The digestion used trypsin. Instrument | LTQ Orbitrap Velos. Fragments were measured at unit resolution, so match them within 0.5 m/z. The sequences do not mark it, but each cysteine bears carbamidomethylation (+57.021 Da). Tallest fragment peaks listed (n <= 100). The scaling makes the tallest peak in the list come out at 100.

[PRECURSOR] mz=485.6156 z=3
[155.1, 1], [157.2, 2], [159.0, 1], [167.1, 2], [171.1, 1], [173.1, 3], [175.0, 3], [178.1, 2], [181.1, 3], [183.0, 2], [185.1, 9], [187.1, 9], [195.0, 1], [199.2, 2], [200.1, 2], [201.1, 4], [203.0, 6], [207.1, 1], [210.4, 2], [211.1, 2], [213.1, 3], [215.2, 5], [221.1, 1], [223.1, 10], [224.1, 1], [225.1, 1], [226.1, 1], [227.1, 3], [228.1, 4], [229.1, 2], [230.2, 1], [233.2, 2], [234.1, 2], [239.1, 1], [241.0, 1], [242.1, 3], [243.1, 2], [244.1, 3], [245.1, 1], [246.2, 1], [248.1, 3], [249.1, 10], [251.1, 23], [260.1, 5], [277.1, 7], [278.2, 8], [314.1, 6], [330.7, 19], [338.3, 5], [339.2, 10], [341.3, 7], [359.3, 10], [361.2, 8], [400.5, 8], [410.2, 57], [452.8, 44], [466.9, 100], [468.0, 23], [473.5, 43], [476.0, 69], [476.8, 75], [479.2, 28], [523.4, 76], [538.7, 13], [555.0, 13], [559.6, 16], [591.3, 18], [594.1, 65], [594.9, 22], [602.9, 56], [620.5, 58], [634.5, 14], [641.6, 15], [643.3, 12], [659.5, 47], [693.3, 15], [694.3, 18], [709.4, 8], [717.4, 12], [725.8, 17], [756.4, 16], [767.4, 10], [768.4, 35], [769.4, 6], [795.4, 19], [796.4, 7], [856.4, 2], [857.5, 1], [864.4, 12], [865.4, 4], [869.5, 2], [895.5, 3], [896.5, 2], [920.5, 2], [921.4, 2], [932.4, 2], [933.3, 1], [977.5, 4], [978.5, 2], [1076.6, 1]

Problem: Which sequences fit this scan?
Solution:
#1 HLQVIFGHLAASR(+6.02): near certain

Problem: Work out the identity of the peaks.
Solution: y1 = 181.1, a2 = 223.1, b2-H2O = 233.2, b2 = 251.1, y6++ = 330.7, y3 = 339.2, y7++ = 359.3, y4 = 410.2, b8++ = 466.9, y5 or b9++ = 523.4, y10++ = 538.7, b5 = 591.3, b11++ or y11-H2O++ = 594.1, y11++ = 602.9, y6-NH3 = 643.3, y12++ = 659.5, y7 = 717.4, b7 = 795.4, b7 isotope = 796.4, y8 = 864.4, y8 isotope = 865.4, b8 = 932.4, b8 isotope = 933.3, y9 = 977.5, y9 isotope = 978.5, y10 = 1076.6

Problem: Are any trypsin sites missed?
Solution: Missed sites: 0.

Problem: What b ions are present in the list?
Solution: b2, b5, b7 and b8.